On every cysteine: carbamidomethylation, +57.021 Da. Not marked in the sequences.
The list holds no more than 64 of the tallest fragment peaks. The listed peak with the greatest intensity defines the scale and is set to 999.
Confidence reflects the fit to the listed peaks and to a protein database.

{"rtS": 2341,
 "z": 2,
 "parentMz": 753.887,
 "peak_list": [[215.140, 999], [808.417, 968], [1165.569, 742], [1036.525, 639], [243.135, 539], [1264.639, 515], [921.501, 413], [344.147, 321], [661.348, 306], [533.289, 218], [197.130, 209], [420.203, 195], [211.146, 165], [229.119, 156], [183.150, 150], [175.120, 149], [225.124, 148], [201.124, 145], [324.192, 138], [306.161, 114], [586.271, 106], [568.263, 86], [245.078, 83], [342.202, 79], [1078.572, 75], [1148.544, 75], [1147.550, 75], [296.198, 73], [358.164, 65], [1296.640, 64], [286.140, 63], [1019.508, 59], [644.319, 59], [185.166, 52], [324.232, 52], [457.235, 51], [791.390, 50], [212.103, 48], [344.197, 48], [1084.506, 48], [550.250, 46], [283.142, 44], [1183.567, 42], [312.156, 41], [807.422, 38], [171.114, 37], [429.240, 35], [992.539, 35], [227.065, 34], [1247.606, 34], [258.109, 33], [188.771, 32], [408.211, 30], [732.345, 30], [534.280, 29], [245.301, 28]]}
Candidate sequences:
1. EIVEDIFQLNMR - almost certain, 99%
Explained intensity: 83%
Bonds covered: 10 of 11
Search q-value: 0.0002
Order taken from the database: E1-I2
Ion assignments:
ion	m/z
y1	175.120
internal-VE-CO	201.124
a2	215.140
b2-H2O	225.124
internal-ED-H2O	227.065
internal-VE	229.119
b2	243.135
internal-ED	245.078
y2	306.161
b3-H2O	324.192
b3	342.202
internal-VED	344.147
internal-EDI	358.164
y3	420.203
internal-IVED	457.235
y4	533.289
b5-H2O	568.263
b5	586.271
y5-NH3	644.319
y5	661.348
y6-NH3	791.390
y6	808.417
y7	921.501
y8-NH3	1019.508
y8	1036.525
y9-H2O	1147.550
y9-NH3	1148.544
y9	1165.569
y10-NH3	1247.606
y10	1264.639

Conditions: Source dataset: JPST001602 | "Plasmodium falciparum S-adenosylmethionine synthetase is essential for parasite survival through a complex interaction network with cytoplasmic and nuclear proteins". Recorded for this sample: organism: Plasmodium falciparum; strain: NF54; extract: streptavidin pull-down of biotinylated proteins; method: nanoLC-MS/MS Orbitrap Exploris 480 DDA positive mode. Proteolysis was carried out with trypsin. Peptide fragmentation: HCD.